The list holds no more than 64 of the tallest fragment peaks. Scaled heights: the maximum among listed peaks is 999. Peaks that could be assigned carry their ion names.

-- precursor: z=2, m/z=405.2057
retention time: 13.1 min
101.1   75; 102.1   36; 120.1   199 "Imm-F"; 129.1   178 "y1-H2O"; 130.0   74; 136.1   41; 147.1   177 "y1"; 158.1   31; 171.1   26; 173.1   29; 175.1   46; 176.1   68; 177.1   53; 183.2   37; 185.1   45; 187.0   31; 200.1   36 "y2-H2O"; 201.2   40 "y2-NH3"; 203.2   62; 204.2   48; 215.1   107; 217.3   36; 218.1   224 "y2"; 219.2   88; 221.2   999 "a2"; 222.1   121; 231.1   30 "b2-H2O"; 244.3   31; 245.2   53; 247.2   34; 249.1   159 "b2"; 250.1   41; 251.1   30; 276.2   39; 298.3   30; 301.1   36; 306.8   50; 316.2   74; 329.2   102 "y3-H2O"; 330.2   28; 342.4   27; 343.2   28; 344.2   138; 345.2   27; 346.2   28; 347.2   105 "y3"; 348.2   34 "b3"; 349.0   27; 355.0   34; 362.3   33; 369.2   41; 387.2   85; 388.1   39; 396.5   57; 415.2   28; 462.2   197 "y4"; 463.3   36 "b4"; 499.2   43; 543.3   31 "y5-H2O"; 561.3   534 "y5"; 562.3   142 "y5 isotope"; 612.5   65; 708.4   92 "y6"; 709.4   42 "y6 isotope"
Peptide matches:
#1 TFVDEAK (confidence 0.99)
Modifications: none
Elemental formula: C36H56N8O13
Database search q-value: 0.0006
Protein's organism: Ruminiclostridium cellulolyticum

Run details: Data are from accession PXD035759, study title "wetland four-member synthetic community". Recorded for this sample: organism: Ruminiclostridium cellulolyticum + Desulfovibrio vulgaris + Methanospirillum hungatei + Methanosaeta concilii; strain: H10 + Hildenborough + JF-1 + GP6; material: cells (quad-culture cell pellet); medium: modified VM medium with 10 g/L cellulose. The proteins underwent trypsin digestion. MS/MS on LTQ Orbitrap Elite, fragmentation by HCD. Fragments were measured at unit resolution, so match them within 0.5 m/z.